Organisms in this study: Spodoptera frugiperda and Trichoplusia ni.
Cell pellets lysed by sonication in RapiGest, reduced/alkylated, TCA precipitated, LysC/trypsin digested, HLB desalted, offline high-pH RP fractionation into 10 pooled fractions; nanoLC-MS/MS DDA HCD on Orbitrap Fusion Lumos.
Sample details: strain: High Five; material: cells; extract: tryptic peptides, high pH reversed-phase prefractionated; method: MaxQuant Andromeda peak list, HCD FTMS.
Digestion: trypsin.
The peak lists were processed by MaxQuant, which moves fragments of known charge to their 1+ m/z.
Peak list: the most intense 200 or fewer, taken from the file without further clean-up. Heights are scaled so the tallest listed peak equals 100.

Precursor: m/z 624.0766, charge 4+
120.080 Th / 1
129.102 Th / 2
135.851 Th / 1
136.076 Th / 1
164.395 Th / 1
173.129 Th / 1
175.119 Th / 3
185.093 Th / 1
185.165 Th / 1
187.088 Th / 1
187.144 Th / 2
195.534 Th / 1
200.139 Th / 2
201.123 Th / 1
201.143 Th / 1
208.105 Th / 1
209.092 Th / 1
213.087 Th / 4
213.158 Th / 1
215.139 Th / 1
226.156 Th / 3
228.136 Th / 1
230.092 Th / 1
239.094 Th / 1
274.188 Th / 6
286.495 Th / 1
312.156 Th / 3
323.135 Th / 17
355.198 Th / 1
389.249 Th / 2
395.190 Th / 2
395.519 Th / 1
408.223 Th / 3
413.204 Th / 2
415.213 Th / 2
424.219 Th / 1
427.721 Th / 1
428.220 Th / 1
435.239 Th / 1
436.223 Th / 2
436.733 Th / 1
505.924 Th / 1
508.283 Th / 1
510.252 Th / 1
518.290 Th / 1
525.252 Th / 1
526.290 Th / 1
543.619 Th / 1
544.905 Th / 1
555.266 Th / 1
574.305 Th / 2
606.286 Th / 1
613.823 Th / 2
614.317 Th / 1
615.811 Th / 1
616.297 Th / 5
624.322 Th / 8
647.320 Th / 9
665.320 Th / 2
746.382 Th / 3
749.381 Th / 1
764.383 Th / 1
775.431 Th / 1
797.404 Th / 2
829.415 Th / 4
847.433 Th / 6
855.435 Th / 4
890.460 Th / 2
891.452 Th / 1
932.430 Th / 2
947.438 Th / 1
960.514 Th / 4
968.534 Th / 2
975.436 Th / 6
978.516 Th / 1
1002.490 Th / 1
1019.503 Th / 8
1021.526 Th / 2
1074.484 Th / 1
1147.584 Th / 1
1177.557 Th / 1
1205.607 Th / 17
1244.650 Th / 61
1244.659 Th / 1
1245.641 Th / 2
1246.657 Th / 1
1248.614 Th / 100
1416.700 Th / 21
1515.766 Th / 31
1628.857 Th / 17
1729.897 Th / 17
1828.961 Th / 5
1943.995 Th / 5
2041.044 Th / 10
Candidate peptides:
1) QPNLPDVTLVGDPKEDKEEITR (99%)
Elemental formula: C107H177N29O39; Calculated monoisotopic mass: 2492.2758 Da; Mass error: +0.6 ppm; Backbone bonds with an ion: 15 of 21; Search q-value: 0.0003; Observed mass: 2492.277 Da; Stretches of unproven order: Q1-L4, G11-D12, K17-E18, I20-T21
Ion assignments:
y10	1244.650
y13	1515.766
y12	1416.700
y14	1628.857
b3-17	323.135
y15	1729.897
y18	2041.044
b6-18	647.320
y8	1019.503
b8-18	847.433
y16	1828.961
y17	1943.995
b9-18	960.514
internal PD	213.087
b7-18	746.382
internal PK	226.156
y1	175.119
internal PDV	312.156
y7	890.460
internal NL-28	200.139
internal PDVT	413.204
b6	665.320
y9^2+	574.305
b4-17	436.223
internal TL-28	187.144
y3	389.249
y10-18^2+	613.823
internal TL	215.139
internal LV-28	185.165
y6	775.431
y4	518.290
b4-18	435.239
b2-17	209.092
y7-18^2+	436.733
internal PD-28	185.093
y13^3+	505.924
y10-17^2+	614.317
y9	1147.584
internal PDVTL	526.290
y14^3+	543.619
internal PKE	355.198
y13-18^2+	749.381
b9	978.516
b2-18	208.105
internal VT-28	173.129
internal LV	213.158
y8^2+	510.252
internal VT	201.123
internal NL-28 iso1	201.143
internal NL	228.136